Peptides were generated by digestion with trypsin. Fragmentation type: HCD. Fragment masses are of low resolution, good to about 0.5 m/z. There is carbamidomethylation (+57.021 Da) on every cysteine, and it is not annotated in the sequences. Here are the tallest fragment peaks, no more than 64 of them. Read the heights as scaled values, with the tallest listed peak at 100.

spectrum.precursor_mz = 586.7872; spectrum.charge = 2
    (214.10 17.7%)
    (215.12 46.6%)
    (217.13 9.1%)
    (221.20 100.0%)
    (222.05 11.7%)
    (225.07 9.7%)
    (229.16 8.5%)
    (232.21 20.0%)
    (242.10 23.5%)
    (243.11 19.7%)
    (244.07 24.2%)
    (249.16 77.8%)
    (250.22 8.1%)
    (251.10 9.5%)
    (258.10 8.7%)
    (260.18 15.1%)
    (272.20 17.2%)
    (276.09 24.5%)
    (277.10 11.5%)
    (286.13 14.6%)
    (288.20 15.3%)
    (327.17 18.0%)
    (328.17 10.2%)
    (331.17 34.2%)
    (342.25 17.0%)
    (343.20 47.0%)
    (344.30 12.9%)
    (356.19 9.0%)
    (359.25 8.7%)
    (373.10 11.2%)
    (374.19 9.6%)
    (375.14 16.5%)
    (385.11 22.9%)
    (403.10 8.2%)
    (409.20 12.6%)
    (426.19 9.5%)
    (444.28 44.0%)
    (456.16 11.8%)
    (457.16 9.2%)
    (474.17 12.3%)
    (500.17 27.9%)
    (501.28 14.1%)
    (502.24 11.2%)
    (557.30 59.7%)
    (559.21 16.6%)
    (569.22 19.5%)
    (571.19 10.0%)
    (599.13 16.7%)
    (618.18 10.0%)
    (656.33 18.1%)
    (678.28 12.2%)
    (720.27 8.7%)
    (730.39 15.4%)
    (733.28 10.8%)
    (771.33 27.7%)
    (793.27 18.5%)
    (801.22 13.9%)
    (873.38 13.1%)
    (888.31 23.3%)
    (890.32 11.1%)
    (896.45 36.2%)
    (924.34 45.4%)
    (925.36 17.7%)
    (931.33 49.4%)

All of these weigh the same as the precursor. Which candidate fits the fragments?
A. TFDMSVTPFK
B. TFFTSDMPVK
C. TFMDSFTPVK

Best fit: C
The b and y ions that match come to 3 for A, 4 for B and 6 for C.

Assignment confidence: 98%
Fragment ions: a2 (221.20), y2-NH3 (229.16), b2 (249.16), y3 (343.20), y4 (444.28), y6 (678.28), y7 (793.27), y8 (924.34), y8 iso1 (925.36)